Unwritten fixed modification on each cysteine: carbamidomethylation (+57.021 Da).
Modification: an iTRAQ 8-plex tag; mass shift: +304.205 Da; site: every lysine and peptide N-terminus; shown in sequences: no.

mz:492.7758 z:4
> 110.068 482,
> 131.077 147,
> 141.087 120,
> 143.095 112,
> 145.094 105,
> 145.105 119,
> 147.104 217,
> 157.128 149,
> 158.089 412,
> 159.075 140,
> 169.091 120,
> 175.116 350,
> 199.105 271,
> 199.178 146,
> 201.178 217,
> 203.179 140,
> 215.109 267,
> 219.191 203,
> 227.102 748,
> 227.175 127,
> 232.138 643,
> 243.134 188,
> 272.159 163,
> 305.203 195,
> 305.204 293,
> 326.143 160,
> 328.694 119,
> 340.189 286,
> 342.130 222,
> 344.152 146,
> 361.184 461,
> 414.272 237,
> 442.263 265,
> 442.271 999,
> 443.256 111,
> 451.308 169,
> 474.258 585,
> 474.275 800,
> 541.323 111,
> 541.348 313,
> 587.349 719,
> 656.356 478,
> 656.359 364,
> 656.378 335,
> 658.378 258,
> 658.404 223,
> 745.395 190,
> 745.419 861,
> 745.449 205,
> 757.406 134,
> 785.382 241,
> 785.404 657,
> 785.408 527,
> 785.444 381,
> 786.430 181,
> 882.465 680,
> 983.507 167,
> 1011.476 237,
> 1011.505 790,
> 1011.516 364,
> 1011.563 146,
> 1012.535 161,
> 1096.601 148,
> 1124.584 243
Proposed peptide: HVDEPELVSALLEGR (firm, 99%)
Chemical formula: C79[13C]7H142N23[15N]O28; Explained intensity: 55%; Bond coverage: 14 of 14; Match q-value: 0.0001; Order not fixed by the main ion series: none
Assigned peaks: 442.271 (b1), 745.419 (y7), 474.275 (y4), 1011.505 (b6), 227.102 (internal EP), 587.349 (y5), 882.465 (b5), 232.138 (y2), 785.408 (b4), 361.184 (y3), 656.359 (b3), 175.116 (y1), 541.348 (b2), 340.189 (internal PEL), 199.105 (internal EP-CO), 658.378 (y6), 1124.584 (b7), 414.272 (a1), 342.130 (internal DEP), 243.134 (internal EL), 983.507 (a6), 272.159 (internal SAL), 344.152 (y3-NH3), 199.178 (internal LL-CO), 159.075 (internal SA), 227.175 (internal LL)

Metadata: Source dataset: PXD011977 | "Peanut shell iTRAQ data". Sample organism: Arachis hypogaea. Conditions of this sample: run type: fraction series; material: shell; extract: high-pH reversed-phase peptide fraction; itraq channels: mixed treatment conditions. The peptides come from proteins digested with trypsin. Instrument for these spectra: TripleTOF 5600.